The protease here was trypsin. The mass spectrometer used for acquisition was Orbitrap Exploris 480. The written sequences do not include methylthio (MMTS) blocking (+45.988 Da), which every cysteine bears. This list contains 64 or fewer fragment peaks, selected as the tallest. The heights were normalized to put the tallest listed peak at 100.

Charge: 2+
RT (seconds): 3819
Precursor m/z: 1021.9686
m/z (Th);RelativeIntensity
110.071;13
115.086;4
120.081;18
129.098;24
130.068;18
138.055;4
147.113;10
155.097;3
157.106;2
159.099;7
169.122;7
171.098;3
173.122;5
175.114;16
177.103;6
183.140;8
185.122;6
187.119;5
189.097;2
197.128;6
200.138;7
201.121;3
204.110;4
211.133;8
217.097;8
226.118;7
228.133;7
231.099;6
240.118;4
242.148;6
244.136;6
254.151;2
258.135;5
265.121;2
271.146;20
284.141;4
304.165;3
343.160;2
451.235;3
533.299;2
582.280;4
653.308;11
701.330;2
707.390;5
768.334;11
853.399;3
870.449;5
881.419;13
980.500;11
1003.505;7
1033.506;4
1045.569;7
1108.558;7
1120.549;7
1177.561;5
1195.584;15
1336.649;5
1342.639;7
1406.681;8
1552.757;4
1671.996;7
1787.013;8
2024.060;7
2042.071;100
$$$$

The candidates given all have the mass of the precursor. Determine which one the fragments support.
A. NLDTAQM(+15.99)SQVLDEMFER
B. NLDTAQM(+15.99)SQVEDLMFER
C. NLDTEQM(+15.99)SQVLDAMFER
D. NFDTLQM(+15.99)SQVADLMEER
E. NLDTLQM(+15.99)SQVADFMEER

Selected: C, NLDTEQM(+15.99)SQVLDAMFER.

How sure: 99%
What each peak is: 120.081 imm(F); 1195.584 y10; 881.419 y7; 980.500 y8; 768.334 y6; 653.308 y5; 1406.681 y12-CH4SO; 228.133 b2; 1108.558 y9; 200.138 a2; 1342.639 y11; 1177.561 y10-H2O; 582.280 y4; 451.235 y3; 304.165 y2; 343.160 b3